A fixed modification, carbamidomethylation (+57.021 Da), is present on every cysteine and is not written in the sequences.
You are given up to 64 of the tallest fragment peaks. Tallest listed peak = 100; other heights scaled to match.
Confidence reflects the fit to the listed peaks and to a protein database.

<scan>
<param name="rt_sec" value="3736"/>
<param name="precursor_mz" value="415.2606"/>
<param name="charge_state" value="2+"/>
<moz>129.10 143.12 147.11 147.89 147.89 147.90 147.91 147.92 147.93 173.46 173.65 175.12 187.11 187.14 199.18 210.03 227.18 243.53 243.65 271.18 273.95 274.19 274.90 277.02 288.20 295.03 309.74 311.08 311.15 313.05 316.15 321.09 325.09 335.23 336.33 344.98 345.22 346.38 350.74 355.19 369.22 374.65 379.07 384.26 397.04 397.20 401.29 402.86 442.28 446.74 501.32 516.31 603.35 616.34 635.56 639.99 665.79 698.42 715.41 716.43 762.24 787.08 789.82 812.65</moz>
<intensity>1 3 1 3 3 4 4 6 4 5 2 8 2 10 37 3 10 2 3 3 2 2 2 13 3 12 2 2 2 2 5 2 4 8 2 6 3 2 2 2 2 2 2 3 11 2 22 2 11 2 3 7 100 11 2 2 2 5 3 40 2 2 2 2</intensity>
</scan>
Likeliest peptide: ILSDLLR (0.50); alternatively LISDLIR (0.50)
Precursor neutral mass: 828.507 Da
Fragment matches, taking the likeliest candidate:
175.12 y1
288.20 y2
401.29 y3
516.31 y4
603.35 y5
716.43 y6
227.18 b2
271.18 y2-NH3
384.26 y3-NH3
698.42 y6-H2O
199.18 a2
316.15 int LSD

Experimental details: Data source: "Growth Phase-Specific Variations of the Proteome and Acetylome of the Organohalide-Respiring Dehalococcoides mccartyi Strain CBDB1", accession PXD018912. Sample source (organism): Dehalococcoides mccartyi CBDB1. Sample details: strain: CBDB1; material: cells; medium: carbonate-buffered synthetic medium with acetate, hydrogen and 1,2,3-trichlorobenzene. Proteins were subjected to digestion with trypsin.